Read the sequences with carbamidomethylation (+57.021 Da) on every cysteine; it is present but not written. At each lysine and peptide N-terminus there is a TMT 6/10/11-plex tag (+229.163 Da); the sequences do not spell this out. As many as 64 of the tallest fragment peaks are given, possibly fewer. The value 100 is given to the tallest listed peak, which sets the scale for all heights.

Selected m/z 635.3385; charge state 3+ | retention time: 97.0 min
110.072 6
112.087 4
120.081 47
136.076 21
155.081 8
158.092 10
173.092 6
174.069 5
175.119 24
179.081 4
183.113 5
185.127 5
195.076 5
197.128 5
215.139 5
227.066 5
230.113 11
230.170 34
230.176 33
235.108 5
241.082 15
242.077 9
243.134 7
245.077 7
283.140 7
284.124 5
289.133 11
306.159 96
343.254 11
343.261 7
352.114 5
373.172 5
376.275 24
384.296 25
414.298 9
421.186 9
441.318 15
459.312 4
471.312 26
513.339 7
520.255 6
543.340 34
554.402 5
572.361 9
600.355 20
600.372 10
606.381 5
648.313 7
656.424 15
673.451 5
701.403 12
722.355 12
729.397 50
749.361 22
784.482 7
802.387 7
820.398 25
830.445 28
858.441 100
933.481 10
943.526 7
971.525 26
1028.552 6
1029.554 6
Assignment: LQEEELLATQVDMR
Match confidence: 99%
Modifications: only the fixed ones
Formula: C78[13C]4H139N20[15N]O28S
Calculated mass: 1902.9924 Da
Precursor error: +0.7 ppm
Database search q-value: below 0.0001
Organism: Homo sapiens
Measured neutral mass: 1902.994 Da
Order taken from the database: none
Ion assignments: 175.119 [y1 +R] | 306.159 [y2 +M] | 421.186 [y3 +D] | 520.255 [y4 +V] | 648.313 [y5 +Q] | 749.361 [y6 +T] | 820.398 [y7 +A] | 933.481 [y8 +L] | 343.254 [b1 +L] | 471.312 [b2 +Q] | 600.355 [b3 +E] | 729.397 [b4 +E] | 858.441 [b5 +E] | 971.525 [b6 +L] | 158.092 [y1-NH3] | 289.133 [y2-NH3] | 802.387 [y7-H2O] | 1028.552 [y9-H2O] | 572.361 [a3] | 701.403 [a4] | 830.445 [a5] | 943.526 [a6] | 155.081 [int AT-H2O] | 173.092 [int AT] | 185.127 [int LA] | 215.139 [int EL-CO] | 230.113 [int TQ] | 243.134 [int EL] | 112.087 [imm R-NH3] | 230.170 [intact tag] | 1029.554 [y9-H2O isotope]

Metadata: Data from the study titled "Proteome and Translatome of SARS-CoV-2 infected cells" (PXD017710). Species: Homo sapiens. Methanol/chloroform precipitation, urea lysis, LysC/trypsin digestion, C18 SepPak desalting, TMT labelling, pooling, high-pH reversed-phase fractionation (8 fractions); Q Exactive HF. Recorded for this sample: run type: fraction series; material: cells; fraction: 2. Protein digestion was performed with trypsin. Spectra were recorded on Q Exactive HF using HCD fragmentation.